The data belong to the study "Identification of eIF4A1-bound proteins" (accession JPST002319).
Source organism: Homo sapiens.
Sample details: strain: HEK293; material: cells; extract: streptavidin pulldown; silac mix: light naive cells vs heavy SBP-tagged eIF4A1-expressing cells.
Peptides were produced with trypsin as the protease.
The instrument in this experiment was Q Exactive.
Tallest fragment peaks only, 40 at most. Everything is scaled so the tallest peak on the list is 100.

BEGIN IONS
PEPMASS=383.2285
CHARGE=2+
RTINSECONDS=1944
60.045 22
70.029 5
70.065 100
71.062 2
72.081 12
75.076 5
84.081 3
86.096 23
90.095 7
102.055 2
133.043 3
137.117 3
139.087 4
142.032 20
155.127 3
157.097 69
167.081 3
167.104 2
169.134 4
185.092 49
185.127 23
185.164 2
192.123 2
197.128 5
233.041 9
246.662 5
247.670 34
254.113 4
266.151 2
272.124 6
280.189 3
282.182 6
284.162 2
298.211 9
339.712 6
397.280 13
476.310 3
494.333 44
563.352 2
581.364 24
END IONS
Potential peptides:
* SPSPVLR(+10) [99%]
Modifications: a heavy SILAC label on R7; Formula: C27[13C]6H58N6[15N]4O10; Theoretical neutral mass: 764.4420 Da; Share of listed intensity explained: 85%; Bond coverage: 6 of 6; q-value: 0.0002; Protein: Eukaryotic translation initiation factor 4 gamma 3 (EIF4G3, O43432); Species: Homo sapiens
Fragment annotation: [(60.045, "a1"), (70.065, "P immonium"), (72.081, "V immonium"), (86.096, "L/I immonium"), (157.097, "a2"), (167.081, "b2-H2O"), (169.134, "int. PV-CO"), (185.092, "b2"), (185.127, "y1"), (197.128, "int. PV"), (247.670, "y4^2"), (254.113, "b3-H2O"), (266.151, "int. SPV-H2O"), (272.124, "b3"), (282.182, "y5-H2O^2"), (284.162, "int. SPV"), (298.211, "y2"), (339.712, "y6^2"), (397.280, "y3"), (494.333, "y4"), (563.352, "y5-H2O"), (581.364, "y5")]